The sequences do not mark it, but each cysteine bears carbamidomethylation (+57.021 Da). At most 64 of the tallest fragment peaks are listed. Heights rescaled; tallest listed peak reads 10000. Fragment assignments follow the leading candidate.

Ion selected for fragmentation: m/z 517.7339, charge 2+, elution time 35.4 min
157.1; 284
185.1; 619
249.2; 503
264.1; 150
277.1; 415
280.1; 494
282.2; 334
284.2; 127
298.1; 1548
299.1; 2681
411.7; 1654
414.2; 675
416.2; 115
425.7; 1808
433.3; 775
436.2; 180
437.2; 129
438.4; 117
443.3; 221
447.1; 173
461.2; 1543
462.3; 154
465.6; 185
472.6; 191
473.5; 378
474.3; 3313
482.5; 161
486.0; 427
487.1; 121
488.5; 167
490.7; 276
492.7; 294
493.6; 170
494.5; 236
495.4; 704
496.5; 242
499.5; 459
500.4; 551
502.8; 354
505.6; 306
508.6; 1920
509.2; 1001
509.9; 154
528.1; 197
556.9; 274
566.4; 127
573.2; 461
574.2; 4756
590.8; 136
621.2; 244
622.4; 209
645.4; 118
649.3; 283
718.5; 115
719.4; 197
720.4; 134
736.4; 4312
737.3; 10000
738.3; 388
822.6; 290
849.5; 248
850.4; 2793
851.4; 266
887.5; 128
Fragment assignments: y2 at 299.1, y3 at 414.2, y4 at 574.2, y5 at 737.3, y6 at 850.4, y6++ at 425.7, y7++ at 474.3, b3 at 298.1, b4 at 461.2, b5 at 621.2, b6 at 736.4, y2-NH3 at 282.2, b3-H2O at 280.1, b4-H2O at 443.3, a2 at 157.1, a4 at 433.3, precursor-H2O++ at 508.6, b4 iso1 at 462.3, y5 iso1 at 738.3, y6 iso1 at 851.4
First choice: SPIYCDNR[Label:13C(6)15N(4)]
Match confidence: very strong
Mods: a heavy SILAC label on R8
Calculated mass: 1033.4526 Da
Precursor error: +0.6 ppm
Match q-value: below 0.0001
Protein match: Orotate phosphoribosyltransferase (pyrE, P65916)
Measured neutral mass: 1033.453 Da
Order not shown by the fragments: N7-R8

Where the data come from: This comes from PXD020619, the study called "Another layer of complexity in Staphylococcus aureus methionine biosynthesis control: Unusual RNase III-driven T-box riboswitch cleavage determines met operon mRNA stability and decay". Species: Staphylococcus aureus subsp. aureus str. Newman. Proteolysis was carried out with trypsin. Tandem mass spectra were obtained by CID. Expect fragment mass errors of up to 0.5 m/z.